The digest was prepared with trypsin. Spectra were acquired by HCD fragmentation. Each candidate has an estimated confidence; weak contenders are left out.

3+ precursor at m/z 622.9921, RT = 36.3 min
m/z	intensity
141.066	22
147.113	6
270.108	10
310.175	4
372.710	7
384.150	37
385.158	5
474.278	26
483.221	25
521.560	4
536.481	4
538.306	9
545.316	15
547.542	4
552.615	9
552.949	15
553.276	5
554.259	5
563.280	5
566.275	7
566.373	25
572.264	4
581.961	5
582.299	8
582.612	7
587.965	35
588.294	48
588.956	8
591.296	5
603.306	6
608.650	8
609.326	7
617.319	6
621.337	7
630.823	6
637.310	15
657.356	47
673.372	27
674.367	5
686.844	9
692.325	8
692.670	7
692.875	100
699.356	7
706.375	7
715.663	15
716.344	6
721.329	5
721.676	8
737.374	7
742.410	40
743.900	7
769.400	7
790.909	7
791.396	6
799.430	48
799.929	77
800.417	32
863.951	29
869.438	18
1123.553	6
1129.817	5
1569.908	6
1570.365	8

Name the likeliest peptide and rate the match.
{"[+43.0058]-PENVAPRSGATAGAAGGRGK": 0.99}

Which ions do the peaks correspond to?
b1 at 141.066; y1 at 147.113; b2 at 270.108; y9^2 at 372.710; b3 at 384.150; y5 at 474.278; b4 at 483.221; y6 at 545.316; b11-H2O^2 at 553.276; b5 at 554.259; parent-NH3^3 at 617.319; y15^2 at 657.356; y8 at 673.372; y16^2 at 692.875; y17^2 at 742.410; y18^2 at 799.430; y18^2 13C at 799.929; y19^2 at 863.951; b11 at 1123.553

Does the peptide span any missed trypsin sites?
The count is 2, after R7 and R18.

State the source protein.
T-complex protein 1 subunit delta (CCT4, P50991), residues 2 to 21.

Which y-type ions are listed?
y1, y5, y6, y8, y9, y15, y16, y17, y18 and y19.

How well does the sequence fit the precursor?
Theoretical m/z = 622.9891, thus error = +4.7 ppm.